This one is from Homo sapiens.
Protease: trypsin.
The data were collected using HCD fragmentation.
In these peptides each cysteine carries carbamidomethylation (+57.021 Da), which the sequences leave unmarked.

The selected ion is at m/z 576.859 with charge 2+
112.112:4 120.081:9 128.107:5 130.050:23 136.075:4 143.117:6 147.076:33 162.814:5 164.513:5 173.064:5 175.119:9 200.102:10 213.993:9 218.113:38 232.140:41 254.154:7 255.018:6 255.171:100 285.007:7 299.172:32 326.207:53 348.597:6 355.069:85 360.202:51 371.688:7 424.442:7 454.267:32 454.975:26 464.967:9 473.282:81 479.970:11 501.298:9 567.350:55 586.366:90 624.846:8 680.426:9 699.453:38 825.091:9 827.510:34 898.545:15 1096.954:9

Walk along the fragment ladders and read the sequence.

A precursor at m/z 576.859 with charge 2+ means a neutral mass of 1151.703 Da.

y series (read from the C-terminus; start 19.018, water plus a proton):
y1 175.119: +156.101 = R
y2 232.140: +57.021 = G
y3 360.202: +128.062 = Q
y4 473.282: +113.080 = L/I
y5 586.366: +113.084 = L/I
y6 699.453: +113.087 = L/I
y7 827.510: +128.057 = Q
y8 898.545: +71.035 = A
Step from the last y ion to MH+: 254.17 = a gap, not read here

We read the b series from the N-terminus, starting from a proton (1.007):
b? 255.171: +254.164 = a gap, not read here
b? 326.207: +71.036 = A
b? 454.267: +128.060 = Q
b? 567.350: +113.083 = L/I
b? 680.426: +113.076 = L/I

Combined: {254.164}AQLLLQGR. These steps give only the mass of each gap. Mass does not tell L from I, so L stands for either.

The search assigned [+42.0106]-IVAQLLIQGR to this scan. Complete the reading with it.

254.164 Da is [+42.0106]-IV, whose residues add up to 254.163.
Its calculated mass is 1151.703 Da, and the precursor gives 1151.703.

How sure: near certain, 99%
Fragment assignments: {"b(2)": 255.17, "y(5)": 586.37, "y(4)": 473.28, "b(5)": 567.35, "b(3)": 326.21, "y(3)": 360.20, "y(2)": 232.14, "y(6)": 699.45, "y(7)": 827.51, "b(4)": 454.27, "VAQ internal": 299.17, "y(8)": 898.55, "AQ internal": 200.10, "y(1)": 175.12, "b(6)": 680.43, "a(1)": 128.11}